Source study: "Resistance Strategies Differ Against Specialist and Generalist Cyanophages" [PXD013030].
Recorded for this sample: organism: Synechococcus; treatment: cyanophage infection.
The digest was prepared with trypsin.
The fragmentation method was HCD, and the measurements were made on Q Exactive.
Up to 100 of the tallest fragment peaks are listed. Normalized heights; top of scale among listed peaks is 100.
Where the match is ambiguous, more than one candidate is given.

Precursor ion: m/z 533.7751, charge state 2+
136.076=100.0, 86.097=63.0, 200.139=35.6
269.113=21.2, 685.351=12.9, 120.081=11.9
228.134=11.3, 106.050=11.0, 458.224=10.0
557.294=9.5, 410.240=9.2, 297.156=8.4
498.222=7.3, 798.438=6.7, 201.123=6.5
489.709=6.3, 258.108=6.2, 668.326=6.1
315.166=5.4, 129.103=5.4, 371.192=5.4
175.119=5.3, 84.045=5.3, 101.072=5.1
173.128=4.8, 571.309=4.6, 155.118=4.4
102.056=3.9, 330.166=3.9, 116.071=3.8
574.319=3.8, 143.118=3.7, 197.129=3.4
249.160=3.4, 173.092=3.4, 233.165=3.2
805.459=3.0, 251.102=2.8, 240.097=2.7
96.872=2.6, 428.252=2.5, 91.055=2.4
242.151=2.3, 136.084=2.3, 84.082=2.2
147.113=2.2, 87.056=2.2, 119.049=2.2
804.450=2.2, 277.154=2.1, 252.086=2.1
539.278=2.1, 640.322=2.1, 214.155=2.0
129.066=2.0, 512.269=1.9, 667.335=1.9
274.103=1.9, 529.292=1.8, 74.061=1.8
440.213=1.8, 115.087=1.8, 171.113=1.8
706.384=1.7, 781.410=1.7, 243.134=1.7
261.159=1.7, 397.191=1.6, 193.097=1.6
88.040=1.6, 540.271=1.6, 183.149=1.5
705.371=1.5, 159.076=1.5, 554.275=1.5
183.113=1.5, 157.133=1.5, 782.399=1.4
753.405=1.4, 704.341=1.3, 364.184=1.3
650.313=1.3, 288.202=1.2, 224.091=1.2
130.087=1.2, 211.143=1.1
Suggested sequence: [Carbamidomethyl]-GISLEQIYS, low
Observed mass: 1065.536 Da
Fragment ions: E-H2O immonium at 84.05; L/I immonium at 86.10; a1 at 87.06; y1-H2O at 88.04; Q immonium at 101.07; E immonium at 102.06; y1 at 106.05; Y immonium at 136.08; int(IS-CO) at 173.13; int(IS-H2O) at 183.11; a2 at 200.14; int(IS) at 201.12; int(QI-CO) at 214.16; b2 at 228.13; int(EQ-H2O) at 240.10; int(QI) at 242.15; int(LE) at 243.13; int(IY-CO) at 249.16; y2-H2O at 251.10; int(EQ) at 258.11; y2 at 269.11; int(IY) at 277.15; b3-H2O at 297.16; b3 at 315.17; int(SLE) at 330.17; y3-H2O at 364.18; int(LEQ) at 371.19; b4-H2O at 410.24; b4 at 428.25; int(SLEQ) at 458.22; b5-H2O at 539.28; b5 at 557.29; b6-H2O at 667.34; b6-NH3 at 668.33; b6 at 685.35; b7-NH3 at 781.41; b7 at 798.44